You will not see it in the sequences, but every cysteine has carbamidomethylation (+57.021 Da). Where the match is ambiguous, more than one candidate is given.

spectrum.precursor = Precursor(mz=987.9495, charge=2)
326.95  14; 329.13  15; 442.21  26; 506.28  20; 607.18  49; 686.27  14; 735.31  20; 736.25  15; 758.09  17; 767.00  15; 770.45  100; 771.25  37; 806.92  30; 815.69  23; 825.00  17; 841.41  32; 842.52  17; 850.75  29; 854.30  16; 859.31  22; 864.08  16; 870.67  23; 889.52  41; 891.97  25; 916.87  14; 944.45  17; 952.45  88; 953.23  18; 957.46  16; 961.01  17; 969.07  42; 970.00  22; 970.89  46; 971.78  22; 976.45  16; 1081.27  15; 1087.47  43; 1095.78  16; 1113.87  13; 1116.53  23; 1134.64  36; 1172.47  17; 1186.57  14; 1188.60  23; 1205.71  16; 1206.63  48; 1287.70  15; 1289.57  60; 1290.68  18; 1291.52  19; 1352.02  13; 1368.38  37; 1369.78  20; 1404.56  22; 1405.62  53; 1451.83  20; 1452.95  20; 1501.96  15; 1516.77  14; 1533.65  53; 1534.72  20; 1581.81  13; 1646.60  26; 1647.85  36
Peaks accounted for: 506.28 = y(4), 607.18 = y(5) +T, 770.45 = y(6) +Y, 841.41 = y(7) +A, 1087.47 = y(9) +VF, 1289.57 = y(11) +SD, 1404.56 = y(12) +D, 1533.65 = y(13) +E, 1646.60 = y(14) +L, 944.45 = y(16) 2+ +QL, 329.13 = b(3) +SQL, 442.21 = b(4) +L, 686.27 = b(6) +ED, 1134.64 = b(10), 1205.71 = b(11) +A, 1368.38 = b(12) +Y, 1116.53 = b(10)-H2O, 1188.60 = b(11)-NH3, 1581.81 = b(14)-NH3, 771.25 = y(6) isotope, 842.52 = y(7) isotope, 1290.68 = y(11) isotope, 1534.72 = y(13) isotope
Match: SQLLEDSDVFAYTEDSR
Confidence: confident
Other contenders: none close
Modifications: none | Elemental formula: C84H127N21O34 | Calculated mass: 1973.8854 Da | Precursor error: -0.5 ppm | Intensity explained: 42% | Bond coverage: 10 of 16 | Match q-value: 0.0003 | Neutral mass: 1973.884 Da | Residues the ladder does not order: Q2-L3, S7-D8, V9-F10, E14-R17

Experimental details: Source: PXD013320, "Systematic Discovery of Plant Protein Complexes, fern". The sample was sourced from Ceratopteris richardii. Sample details: run type: fraction series; material: frond extract; extract: native extract, size exclusion chromatography. Protease used: trypsin. Instrument = Orbitrap Fusion. Low-resolution MS/MS; allow 0.5 m/z on fragment masses.